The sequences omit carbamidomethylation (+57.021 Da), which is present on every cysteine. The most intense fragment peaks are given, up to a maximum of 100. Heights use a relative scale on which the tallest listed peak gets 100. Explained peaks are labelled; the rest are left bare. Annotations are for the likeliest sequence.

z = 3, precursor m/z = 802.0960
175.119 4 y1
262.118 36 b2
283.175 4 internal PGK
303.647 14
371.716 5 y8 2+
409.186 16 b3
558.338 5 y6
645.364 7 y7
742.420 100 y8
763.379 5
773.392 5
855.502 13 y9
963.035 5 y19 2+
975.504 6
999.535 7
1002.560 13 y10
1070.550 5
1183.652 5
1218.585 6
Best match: FNFAPSPGKVEDLFLPSGGVGLR
ID confidence: highly likely, 90%
Runners-up: none close
PTMs: none
Chemical formula: C112H170N28O31
Calculated monoisotopic mass: 2403.2587 Da
Error: +3.1 ppm
Bond coverage: 9 of 22
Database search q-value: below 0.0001
Protein match: Biotin carboxylase (IGS65_000110, A0AAX1K2Z3)
Observed mass: 2403.266 Da

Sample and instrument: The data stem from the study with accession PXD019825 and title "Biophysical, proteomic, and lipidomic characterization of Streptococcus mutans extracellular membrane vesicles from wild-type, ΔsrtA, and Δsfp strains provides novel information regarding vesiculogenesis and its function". Organism of origin: Streptococcus mutans serotype C. Conditions of this sample: material: cytoplasmic membrane; medium: Terleckyj defined medium; genotype: sfp deletion. Digestion enzyme: trypsin. Measured on Q Exactive HF.